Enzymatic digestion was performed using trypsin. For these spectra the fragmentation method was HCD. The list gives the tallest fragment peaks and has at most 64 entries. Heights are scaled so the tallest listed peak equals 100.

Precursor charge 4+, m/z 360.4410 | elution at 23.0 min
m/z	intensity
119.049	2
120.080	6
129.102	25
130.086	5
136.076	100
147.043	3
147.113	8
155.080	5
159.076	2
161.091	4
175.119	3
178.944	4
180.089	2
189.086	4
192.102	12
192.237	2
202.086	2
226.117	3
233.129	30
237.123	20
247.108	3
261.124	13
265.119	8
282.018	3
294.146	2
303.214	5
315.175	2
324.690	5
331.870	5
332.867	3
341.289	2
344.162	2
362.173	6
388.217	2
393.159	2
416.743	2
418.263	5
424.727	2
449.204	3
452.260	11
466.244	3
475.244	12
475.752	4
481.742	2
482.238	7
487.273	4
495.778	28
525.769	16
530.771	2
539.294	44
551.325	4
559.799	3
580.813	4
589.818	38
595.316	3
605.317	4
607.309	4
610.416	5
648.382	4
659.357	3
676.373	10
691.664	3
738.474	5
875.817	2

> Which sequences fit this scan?
PYTSSARPFERK [0.99]

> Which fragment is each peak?
imm(F) at 120.080 | y1-H2O at 129.102 | y1-NH3 at 130.086 | imm(Y) at 136.076 | y1 at 147.113 | SA internal at 159.076 | TS-CO internal at 161.091 | TS internal at 189.086 | a2 at 233.129 | YT-CO internal at 237.123 | YT-H2O internal at 247.108 | b2 at 261.124 | YT internal at 265.119 | y2 at 303.214 | SAR internal at 315.175 | b3-H2O at 344.162 | b3 at 362.173 | y6++ at 416.743 | b4 at 449.204 | y7++ at 452.260 | y8++ at 495.778 | y9++ at 539.294 | y10-H2O++ at 580.813 | y10++ at 589.818 | y5-NH3 at 659.357 | y5 at 676.373

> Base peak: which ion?
The identity of the m/z 136.076 peak is imm(Y): the immonium ion of tyrosine.

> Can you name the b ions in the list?
b2, b3 and b4.

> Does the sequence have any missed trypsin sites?
1, after R11.

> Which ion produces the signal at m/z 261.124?
What appears at m/z 261.124 is b2, namely the first 2 residues (PY), charge 1+.